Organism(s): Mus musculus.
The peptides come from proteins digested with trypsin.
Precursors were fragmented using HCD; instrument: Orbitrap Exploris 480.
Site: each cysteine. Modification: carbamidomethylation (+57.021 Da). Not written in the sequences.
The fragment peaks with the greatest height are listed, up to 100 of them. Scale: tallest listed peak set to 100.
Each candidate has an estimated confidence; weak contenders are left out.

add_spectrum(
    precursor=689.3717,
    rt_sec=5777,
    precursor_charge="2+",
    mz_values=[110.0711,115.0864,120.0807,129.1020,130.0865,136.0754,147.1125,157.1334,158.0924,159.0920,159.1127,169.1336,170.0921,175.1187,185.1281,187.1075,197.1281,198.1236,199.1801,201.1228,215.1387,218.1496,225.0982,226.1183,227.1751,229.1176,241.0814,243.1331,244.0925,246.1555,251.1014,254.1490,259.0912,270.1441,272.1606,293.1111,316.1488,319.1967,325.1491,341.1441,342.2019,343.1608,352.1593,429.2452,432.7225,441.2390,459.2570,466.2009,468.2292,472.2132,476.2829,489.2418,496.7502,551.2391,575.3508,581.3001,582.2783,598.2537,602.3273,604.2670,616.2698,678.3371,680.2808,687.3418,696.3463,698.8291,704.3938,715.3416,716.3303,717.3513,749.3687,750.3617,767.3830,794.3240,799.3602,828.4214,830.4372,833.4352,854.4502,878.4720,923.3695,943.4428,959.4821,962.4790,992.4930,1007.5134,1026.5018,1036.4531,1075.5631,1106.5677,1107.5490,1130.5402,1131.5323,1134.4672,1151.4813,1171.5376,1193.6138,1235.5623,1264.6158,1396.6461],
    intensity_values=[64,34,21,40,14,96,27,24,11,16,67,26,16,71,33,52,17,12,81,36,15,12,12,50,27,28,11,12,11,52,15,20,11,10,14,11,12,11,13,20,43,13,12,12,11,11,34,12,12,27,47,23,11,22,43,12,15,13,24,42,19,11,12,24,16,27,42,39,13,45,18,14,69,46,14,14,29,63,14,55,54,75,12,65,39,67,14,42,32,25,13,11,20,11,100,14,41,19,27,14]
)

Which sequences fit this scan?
{"IASVEYLQEVAR": 0.99}

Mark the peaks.
136.0754: Imm-Y
157.1334: a2
158.0924: y1-NH3
175.1187: y1
185.1281: b2
246.1555: y2
254.1490: b3-H2O
272.1606: b3
602.3273: y5
878.4720: y7
1007.5134: y8
1193.6138: y10
Probable second peptide in the scan: RAEDGSVIDYELIDQDAR, 3+, precursor 689.00. Ions: b4 472.2132, y4 489.2418, y5 604.2670, b6 616.2698, y6 717.3513, b8 828.4214, y7 830.4372, b9 943.4428, y8 959.4821